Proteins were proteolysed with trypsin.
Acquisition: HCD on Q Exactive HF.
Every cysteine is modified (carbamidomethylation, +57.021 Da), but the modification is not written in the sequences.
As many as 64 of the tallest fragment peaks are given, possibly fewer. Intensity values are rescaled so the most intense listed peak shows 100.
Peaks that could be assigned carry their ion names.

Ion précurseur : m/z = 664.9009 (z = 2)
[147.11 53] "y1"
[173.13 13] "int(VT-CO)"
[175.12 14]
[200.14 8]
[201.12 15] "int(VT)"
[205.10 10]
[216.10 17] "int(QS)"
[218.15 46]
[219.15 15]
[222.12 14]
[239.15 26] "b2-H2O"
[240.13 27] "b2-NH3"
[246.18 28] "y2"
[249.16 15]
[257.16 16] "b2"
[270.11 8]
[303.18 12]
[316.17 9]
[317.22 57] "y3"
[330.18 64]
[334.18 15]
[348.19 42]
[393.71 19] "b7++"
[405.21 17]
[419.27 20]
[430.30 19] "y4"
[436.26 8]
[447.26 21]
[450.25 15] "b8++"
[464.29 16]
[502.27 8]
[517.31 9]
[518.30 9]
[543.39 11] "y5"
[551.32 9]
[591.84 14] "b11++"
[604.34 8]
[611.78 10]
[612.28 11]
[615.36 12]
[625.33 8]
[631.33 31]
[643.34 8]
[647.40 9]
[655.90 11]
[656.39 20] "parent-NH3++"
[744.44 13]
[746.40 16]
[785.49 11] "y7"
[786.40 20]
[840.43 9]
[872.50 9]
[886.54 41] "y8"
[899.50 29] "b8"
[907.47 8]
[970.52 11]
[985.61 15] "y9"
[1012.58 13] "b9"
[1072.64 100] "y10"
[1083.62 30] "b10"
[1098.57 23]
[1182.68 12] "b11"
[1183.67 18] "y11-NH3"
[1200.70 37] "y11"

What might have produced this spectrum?
KQSVTNQLLAVK - confident, 99%

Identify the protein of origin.
Cyanate hydratase (CYN, O22683), residues 6 to 17.

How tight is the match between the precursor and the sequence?
Calculation gives m/z 664.8985, hence an error of +3.7 ppm.